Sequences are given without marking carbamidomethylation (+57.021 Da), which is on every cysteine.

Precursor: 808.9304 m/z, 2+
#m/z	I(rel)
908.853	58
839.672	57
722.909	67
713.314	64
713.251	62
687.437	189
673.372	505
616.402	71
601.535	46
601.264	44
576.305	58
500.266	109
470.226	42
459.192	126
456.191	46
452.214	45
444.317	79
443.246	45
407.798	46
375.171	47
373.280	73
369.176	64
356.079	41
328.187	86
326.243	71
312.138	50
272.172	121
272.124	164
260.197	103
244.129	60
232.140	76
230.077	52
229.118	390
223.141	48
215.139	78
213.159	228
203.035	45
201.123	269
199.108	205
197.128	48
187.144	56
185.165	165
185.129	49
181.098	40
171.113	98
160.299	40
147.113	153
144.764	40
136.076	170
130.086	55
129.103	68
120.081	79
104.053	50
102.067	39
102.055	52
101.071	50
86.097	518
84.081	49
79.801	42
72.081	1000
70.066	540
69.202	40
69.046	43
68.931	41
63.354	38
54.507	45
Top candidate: GDVPTMESLAATALLK, confident, 99%
Chemical formula: C70H121N17O24S
Calculated mass: 1615.8491 Da
Bond coverage: 11 of 15
Organism: Cryptococcus neoformans
Precursor neutral mass: 1615.846 Da
Peak identities: 72.08 immonium V, 70.07 immonium P, 86.10 immonium L/I, 673.37 y13(2+), 201.12 int SL, 199.11 int PT, 687.44 y7, 272.12 b3, 147.11 y1, 459.19 int PTME, 260.20 y2, 171.11 int PT-28, 444.32 y4, 373.28 y3, 616.40 y6, 129.10 y1-18, 722.91 y14(2+), 369.18 b4, 244.13 a3, 130.09 y1-17, 102.06 immonium E, 104.05 immonium M, 185.13 int LA, 84.08 immonium K-17, 197.13 int VP, 452.21 b5-18, 601.26 b6, 470.23 b5, 181.10 int PT-18

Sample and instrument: Sampled organism(s): Cryptococcus neoformans VNI. Conditions of this sample: strain: clinical isolate 2807 (VNI); material: cytoplasmic protein extract of yeast cells; medium: minimal medium. Proteolysis was carried out with trypsin. The instrument was Q Exactive HF.